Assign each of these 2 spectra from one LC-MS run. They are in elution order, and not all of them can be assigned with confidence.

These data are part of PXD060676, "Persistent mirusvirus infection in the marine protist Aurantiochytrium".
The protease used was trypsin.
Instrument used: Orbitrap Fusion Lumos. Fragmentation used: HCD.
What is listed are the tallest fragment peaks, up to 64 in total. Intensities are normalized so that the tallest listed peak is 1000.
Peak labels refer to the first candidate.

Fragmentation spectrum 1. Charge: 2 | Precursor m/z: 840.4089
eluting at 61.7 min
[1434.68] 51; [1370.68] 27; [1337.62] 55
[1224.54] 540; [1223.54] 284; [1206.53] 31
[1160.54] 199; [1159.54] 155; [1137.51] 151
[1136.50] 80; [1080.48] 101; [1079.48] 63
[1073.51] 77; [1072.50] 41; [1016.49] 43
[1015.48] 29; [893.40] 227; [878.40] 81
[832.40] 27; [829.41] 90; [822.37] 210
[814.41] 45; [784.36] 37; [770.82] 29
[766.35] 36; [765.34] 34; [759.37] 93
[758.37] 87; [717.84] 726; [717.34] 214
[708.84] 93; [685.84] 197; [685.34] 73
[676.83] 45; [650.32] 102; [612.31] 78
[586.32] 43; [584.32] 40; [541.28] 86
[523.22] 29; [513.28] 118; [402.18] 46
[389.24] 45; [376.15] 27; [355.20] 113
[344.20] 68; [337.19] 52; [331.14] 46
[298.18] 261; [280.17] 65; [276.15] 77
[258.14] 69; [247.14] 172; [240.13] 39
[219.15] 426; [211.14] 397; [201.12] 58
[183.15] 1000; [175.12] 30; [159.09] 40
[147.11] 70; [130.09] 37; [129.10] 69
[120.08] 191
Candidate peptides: no confident match

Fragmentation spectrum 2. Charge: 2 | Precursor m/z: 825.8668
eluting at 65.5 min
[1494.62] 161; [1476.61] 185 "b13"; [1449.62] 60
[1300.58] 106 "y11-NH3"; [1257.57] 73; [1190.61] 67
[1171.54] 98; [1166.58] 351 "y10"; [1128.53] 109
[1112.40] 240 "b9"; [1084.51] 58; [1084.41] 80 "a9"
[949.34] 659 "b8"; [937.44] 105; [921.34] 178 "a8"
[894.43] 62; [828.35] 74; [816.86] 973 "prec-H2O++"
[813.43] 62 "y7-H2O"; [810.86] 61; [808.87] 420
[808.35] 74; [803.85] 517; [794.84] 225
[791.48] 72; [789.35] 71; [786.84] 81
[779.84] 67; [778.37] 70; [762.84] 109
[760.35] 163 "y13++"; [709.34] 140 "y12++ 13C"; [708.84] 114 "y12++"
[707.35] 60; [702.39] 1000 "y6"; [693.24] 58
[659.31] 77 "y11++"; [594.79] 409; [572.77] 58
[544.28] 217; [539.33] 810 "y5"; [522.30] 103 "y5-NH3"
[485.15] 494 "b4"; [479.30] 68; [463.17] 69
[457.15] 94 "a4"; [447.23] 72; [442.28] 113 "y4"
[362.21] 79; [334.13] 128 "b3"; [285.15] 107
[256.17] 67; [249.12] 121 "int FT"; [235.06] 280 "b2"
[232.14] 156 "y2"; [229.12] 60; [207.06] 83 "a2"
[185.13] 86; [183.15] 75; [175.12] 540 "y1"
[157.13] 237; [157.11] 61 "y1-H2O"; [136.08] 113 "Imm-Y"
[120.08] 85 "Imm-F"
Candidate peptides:
1) MCVESFTEYPPLGR, carrying a sodium ion in place of a proton (+21.982 Da) at an undetermined site (prob. 90%)